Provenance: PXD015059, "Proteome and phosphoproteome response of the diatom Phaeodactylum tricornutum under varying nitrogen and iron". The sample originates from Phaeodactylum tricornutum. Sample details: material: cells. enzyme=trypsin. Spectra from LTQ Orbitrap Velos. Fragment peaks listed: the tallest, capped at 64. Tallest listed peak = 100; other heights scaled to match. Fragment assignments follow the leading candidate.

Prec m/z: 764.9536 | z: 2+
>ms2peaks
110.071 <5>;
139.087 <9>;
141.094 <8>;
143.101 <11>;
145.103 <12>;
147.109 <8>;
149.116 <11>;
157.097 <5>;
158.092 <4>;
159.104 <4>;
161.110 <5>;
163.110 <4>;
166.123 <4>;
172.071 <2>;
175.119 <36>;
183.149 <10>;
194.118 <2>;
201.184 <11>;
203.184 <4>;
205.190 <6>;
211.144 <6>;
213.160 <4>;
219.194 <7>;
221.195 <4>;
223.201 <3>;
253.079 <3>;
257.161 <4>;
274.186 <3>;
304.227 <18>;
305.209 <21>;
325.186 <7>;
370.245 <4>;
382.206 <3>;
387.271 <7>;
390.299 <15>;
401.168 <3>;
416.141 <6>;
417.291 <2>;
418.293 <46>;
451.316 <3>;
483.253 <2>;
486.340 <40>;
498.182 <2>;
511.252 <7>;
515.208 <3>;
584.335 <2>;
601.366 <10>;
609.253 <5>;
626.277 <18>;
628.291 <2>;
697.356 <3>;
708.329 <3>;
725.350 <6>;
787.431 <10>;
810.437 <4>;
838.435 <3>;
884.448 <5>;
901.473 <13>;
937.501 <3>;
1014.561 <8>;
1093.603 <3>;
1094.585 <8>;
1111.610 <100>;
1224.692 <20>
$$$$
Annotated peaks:
y1-NH3	158.09
int. NG	172.07
y1	175.12
int. PL-CO	183.15
int. PL	211.14
int. VL	213.16
y2-NH3	257.16
y2	274.19
int. PLN	325.19
y3-NH3	370.25
int. PLNG	382.21
y3	387.27
a1	390.30
int. GEDV	401.17
int. NGED	416.14
b1	418.29
y4	486.34
int. PLNGE	511.25
y5-NH3	584.34
y5	601.37
int. PLNGED	626.28
y7	787.43
y8-NH3	884.45
y8	901.47
y9	1014.56
y10-H2O	1093.60
y10-NH3	1094.59
y10	1111.61
Putative peptide: [+304.2054]-IPLNGEDVLVR (very strong, 99%)
Formula: C61[13C]7H117N18[15N]O20 | Calculated monoisotopic mass: 1527.8927 Da | Precursor error: -0.1 ppm | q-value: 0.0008 | Taxon: Phaeodactylum tricornutum